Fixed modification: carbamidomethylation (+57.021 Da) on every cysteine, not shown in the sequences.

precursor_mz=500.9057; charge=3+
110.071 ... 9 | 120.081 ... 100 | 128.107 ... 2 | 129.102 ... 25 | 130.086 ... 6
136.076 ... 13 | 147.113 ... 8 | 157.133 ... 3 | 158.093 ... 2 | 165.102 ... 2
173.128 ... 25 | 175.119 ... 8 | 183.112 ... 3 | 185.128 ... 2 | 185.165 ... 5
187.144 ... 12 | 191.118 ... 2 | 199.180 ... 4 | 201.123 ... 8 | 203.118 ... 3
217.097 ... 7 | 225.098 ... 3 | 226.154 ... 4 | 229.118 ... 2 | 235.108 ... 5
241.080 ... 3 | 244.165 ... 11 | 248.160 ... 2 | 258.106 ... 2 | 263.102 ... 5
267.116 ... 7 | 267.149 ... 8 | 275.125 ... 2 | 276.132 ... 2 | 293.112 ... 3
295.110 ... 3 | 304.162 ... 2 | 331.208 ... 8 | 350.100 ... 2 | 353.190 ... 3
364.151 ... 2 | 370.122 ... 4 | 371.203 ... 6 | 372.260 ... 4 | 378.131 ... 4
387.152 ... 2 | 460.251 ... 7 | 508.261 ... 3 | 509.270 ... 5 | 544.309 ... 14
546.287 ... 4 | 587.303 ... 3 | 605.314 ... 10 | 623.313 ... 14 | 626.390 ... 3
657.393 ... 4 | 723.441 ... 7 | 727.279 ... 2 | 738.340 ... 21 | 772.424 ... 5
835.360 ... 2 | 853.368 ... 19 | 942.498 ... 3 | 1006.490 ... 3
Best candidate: TVM(+15.99)FSM(+15.99)DLGDKPK (high, 99%)
Modifications: oxidation on M3 and oxidation on M6 | Intensity explained: 46% | Bonds covered: 8 of 12 | From protein: TMED2 (MEDL_67900, A0A8S3VIF2) | Position in protein: 108-120 | Taxon: Mytilus edulis
Peak assignments: 120.081 -> imm F, 173.128 -> a2, 129.102 -> y1-H2O, 544.309 -> y5, 244.165 -> y2, 201.123 -> b2, 147.113 -> y1, 130.086 -> y1-NH3, 772.424 -> y7, 372.260 -> y3, 226.154 -> y2-H2O, 657.393 -> y6, 183.112 -> b2-H2O, 1006.490 -> y9, 350.100 -> internal-SM(+15.99)D

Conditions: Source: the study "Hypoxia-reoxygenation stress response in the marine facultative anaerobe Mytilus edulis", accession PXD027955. Sample species: Mytilus edulis. Protease used: trypsin. Acquisition was done on Q Exactive.